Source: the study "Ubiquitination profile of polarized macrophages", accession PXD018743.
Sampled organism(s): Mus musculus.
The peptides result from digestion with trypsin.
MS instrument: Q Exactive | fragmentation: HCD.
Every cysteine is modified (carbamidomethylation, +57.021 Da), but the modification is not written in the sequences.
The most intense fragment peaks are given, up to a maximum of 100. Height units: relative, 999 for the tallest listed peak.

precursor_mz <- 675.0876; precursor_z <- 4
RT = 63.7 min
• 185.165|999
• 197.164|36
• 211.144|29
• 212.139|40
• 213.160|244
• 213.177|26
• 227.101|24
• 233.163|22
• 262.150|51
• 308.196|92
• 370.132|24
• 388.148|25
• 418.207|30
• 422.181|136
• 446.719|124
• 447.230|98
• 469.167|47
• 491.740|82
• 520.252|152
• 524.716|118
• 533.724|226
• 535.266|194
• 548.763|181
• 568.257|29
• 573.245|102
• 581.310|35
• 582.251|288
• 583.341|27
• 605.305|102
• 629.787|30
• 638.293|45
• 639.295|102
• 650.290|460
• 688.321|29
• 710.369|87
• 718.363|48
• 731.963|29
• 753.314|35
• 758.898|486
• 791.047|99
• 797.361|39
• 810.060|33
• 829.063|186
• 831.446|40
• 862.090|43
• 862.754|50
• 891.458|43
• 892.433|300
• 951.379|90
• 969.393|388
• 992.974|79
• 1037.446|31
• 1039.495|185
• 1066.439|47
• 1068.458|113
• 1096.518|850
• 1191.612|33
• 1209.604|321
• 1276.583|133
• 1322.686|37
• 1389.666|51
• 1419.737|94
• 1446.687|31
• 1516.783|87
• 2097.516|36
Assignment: LVGDTNIHDSEPPLLGFK(gg)DLCSR
P(correct): 99%
Mods: a diglycine remnant of ubiquitin on K18 | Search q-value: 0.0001 | Protein match: Protein mono-ADP-ribosyltransferase PARP4 (Parp4, E9PYK3) | Precursor neutral mass: 2696.321 Da
Marked peaks: 262.150 y2+ +SR | 422.181 y3+ +C | 535.266 y4+ +L | 650.290 y5+ +D | 892.433 y6+ +K(gg) | 446.719 y6++ | 1039.495 y7+ +F | 520.252 y7++ | 1096.518 y8+ +G | 548.763 y8++ | 1209.604 y9+ +L | 605.305 y9++ | 1322.686 y10+ +L | 1419.737 y11+ +P | 710.369 y11++ | 1516.783 y12+ +P | 758.898 y12++ | 992.974 y16++ | 810.060 y20+++ | 829.063 y21+++ +G | 862.090 y22+++ +V | 213.160 b2+ +LV | 688.321 b13++ | 185.165 a2+ | 211.144 int. PL | 227.101 int. EP | 308.196 int. PPL | 388.148 int. GDTN | 469.167 int. HDSE